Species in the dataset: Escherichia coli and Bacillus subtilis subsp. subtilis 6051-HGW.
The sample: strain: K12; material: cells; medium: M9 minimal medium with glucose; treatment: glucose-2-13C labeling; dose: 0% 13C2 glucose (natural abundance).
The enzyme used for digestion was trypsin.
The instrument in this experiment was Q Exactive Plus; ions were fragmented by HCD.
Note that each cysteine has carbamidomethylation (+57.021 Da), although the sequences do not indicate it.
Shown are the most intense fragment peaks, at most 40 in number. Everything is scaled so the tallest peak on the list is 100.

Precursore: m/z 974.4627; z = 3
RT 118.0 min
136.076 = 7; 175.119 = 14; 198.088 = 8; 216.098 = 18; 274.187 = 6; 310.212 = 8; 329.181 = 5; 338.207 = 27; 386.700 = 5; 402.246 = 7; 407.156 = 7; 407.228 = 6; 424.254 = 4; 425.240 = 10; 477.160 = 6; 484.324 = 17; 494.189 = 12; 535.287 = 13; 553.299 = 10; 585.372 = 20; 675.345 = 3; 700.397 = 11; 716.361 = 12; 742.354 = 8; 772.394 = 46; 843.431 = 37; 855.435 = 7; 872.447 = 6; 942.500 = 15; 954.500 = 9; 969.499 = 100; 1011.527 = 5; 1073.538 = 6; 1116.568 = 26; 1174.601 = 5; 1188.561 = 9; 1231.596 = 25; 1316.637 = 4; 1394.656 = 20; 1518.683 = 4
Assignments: y1 +R (175.119); y2 +V (274.187); y4 +GA (402.246); y7 +SGE (675.345); y8 +P (772.394); y8++ (386.700); y9 +A (843.431); y10 +V (942.500); y11 +M (1073.538); y12 +D (1188.561); y14 +GA (1316.637); y16 +SD (1518.683); b7 (742.354); b8 +I (855.435); b9 +V (954.500); b10 +G (1011.527); b11 +Y (1174.601); b12 +G (1231.596); immonium Y (136.076)
Putative peptide: GAHIYAEIVGYGATSDGADMVAPSGEGAVR
Estimated probability: 99%
PTMs: none; Elemental formula: C125H193N35O44S; Precursor error: +0.0 ppm; Intensity explained: 39%; Source protein: 3-oxoacyl-[acyl-carrier-protein] synthase 1 (fabB, P0A953); Residues whose order the peaks leave open: G1-E7, A13-T14, S15-D16, G17-A18, S24-E26, G27-A28